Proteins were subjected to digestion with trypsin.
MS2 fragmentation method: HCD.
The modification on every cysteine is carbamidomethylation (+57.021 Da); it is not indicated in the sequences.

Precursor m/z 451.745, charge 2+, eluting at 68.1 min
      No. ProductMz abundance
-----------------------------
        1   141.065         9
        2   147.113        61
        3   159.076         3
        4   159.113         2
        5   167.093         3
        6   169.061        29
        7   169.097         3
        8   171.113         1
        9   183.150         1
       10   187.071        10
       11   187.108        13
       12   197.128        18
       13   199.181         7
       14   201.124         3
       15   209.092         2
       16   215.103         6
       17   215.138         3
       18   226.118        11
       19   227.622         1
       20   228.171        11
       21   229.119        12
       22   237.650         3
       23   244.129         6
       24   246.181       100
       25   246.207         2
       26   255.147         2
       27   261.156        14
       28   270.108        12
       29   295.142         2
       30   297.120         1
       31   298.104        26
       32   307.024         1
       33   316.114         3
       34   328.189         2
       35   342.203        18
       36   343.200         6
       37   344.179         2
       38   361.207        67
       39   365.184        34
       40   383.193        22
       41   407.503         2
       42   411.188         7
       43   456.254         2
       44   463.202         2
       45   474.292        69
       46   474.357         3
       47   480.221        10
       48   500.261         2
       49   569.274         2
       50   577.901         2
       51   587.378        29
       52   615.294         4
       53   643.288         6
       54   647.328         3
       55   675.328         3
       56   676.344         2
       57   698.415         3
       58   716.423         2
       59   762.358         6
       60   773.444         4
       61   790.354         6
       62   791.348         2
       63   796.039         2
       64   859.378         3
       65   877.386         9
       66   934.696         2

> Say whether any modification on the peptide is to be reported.
No, there is none to report.

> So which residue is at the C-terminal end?
Lysine, written K.

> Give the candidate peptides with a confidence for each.
#1 EGEIIDVK (confidence 0.99)

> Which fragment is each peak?
m/z 147.113: y1
m/z 159.076: a2
m/z 169.061: b2-H2O
m/z 187.071: b2
m/z 187.108: int. DV-CO
m/z 201.124: int. ID-CO
m/z 215.103: int. DV
m/z 228.171: y2-H2O
m/z 229.119: int. ID
m/z 237.650: y4^2
m/z 246.181: y2
m/z 298.104: b3-H2O
m/z 316.114: b3
m/z 328.189: int. IDV
m/z 342.203: int. IID
m/z 343.200: y3-H2O
m/z 344.179: y3-NH3
m/z 361.207: y3
m/z 411.188: b4-H2O
m/z 474.292: y4
m/z 587.378: y5
m/z 698.415: y6-H2O
m/z 716.423: y6
m/z 773.444: y7

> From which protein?
Polyribonucleotide nucleotidyltransferase (pnp, Q6MMS2, Bdellovibrio bacteriovorus), residues 671 to 678.

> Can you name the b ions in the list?
b2 and b3.

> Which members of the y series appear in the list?
y1, y2, y3, y4, y5, y6 and y7.

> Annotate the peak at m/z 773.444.
The signal at m/z 773.444 corresponds to y7, namely the last 7 residues (GEIIDVK), charge 1+.